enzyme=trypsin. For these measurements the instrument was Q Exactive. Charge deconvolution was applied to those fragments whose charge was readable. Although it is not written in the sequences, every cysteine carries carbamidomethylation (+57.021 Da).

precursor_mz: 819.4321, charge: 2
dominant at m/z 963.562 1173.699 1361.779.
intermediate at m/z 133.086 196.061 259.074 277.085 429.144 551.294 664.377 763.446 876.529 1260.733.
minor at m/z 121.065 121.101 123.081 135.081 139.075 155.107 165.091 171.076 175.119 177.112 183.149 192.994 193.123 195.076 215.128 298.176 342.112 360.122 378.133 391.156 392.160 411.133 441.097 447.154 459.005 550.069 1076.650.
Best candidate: EM[+15.9949]TSPLSLVISAFAR
Assignment confidence: 99%
PTMs: oxidation on M2 | Molecular formula: C72H120N18O23S | Theoretical neutral mass: 1636.8494 Da | Precursor mass error: +0.1 ppm | Explained intensity: 65% | Cleavages seen: 10 of 14
Annotated peaks:
y1	175.119
b2-H2O	259.074
b2	277.085
internal-SPL	298.176
b3-H2O	360.122
b3	378.133
b4-H2O	447.154
y5	551.294
y6	664.377
y7	763.446
y8	876.529
y9	963.562
y10	1076.650
y11	1173.699
y12	1260.733
y13	1361.779